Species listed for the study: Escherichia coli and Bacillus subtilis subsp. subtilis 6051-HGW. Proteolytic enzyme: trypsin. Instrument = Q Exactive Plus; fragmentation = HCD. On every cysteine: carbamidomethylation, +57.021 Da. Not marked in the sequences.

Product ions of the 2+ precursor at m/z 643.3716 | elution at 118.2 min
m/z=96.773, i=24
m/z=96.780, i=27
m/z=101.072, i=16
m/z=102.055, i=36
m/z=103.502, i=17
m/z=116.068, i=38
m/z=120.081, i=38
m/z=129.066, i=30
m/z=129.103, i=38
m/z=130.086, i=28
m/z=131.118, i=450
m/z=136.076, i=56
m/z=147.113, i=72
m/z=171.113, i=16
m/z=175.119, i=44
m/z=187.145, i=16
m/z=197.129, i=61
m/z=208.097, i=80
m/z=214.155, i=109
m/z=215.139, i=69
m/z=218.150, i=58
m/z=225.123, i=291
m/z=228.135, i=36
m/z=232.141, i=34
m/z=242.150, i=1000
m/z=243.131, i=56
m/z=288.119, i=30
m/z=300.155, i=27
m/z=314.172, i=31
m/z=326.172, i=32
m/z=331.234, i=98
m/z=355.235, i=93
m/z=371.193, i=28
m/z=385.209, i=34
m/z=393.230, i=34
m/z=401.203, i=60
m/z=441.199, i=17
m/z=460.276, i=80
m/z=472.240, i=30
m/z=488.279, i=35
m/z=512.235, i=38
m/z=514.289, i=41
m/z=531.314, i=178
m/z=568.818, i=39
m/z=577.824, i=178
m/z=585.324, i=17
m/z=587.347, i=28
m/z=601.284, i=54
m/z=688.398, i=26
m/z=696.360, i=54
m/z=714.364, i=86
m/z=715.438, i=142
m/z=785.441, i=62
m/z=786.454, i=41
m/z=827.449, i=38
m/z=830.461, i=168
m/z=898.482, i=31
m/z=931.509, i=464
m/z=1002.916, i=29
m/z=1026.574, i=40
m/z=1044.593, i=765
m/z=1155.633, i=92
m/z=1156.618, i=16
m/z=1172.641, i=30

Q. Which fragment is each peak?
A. imm Q = 101.07 | imm E = 102.06 | y1-H2O = 129.10 | y1-NH3 = 130.09 | y1 = 147.11 | int LT-CO = 187.15 | int LT-H2O = 197.13 | a2 = 214.16 | int LT = 215.14 | y2 = 218.15 | b2-NH3 = 225.12 | b2 = 242.15 | int TDA = 288.12 | int DAI = 300.16 | int IAE = 314.17 | y3 = 331.23 | b3 = 355.24 | int DAIA = 371.19 | int AIAE = 385.21 | int LTDA = 401.20 | y4 = 460.28 | y5-NH3 = 514.29 | y5 = 531.31 | y11-H2O 2+ = 577.82 | y7 = 715.44 | y8 = 830.46 | y9 = 931.51 | y10-H2O = 1026.57 | y10 = 1044.59 | y11-NH3 = 1155.63

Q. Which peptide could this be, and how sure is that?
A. IQLTDAIAELAK
Probability correct: 0.99

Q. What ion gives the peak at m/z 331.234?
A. The ion y3 gives the peak at m/z 331.234; it corresponds to the last 3 residues (LAK), charge 1+.